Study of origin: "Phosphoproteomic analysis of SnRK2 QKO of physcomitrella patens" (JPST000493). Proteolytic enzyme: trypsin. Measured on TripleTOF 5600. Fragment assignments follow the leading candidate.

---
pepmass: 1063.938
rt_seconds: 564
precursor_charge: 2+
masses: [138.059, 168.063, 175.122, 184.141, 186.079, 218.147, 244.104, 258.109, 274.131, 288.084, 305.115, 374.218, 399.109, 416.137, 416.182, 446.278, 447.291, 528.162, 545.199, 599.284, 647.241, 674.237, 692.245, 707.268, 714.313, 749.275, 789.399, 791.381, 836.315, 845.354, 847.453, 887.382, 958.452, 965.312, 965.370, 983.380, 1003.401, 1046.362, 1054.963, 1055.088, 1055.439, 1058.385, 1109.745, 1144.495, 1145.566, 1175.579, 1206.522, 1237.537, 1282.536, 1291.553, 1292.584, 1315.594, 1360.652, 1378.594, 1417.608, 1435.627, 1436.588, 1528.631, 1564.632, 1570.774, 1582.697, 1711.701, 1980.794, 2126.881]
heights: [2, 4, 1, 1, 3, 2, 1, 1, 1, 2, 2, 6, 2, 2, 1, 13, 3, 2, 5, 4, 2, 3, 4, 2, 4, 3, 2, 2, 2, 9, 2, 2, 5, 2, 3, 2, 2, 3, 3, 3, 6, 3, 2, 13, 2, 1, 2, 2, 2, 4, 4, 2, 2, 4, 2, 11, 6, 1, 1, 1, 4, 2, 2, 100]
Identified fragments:
218.147 → y2
599.284 → y5
714.313 → y6
845.354 → y7
958.452 → y8
1144.495 → y10
1291.553 → y11
1378.594 → y12
1435.627 → y13
1582.697 → y14
1711.701 → y15
288.084 → b3
416.137 → b4
692.245 → b6
749.275 → b7
836.315 → b8
983.380 → b9
1282.536 → b12
1980.794 → b18
1417.608 → y13-H2O
399.109 → b4-NH3
528.162 → b5-NH3
674.237 → b6-H2O
965.370 → b9-H2O
1055.439 → precursor-NH3++
2126.881 → precursor
Suggested sequence: DGDQEFGSFGEIMDM[Oxidation]YAAK (confidence 0.99)
Modified residues: oxidation on M15 | Elemental formula: C91H131N21O34S2 | Theoretical neutral mass: 2125.8609 Da | Share of listed intensity explained: 66% | Bond coverage: 13 of 18 | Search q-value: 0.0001 | Observed mass: 2125.861 Da | Stretches of unproven order: D1-D3, G10-E11, M15-A17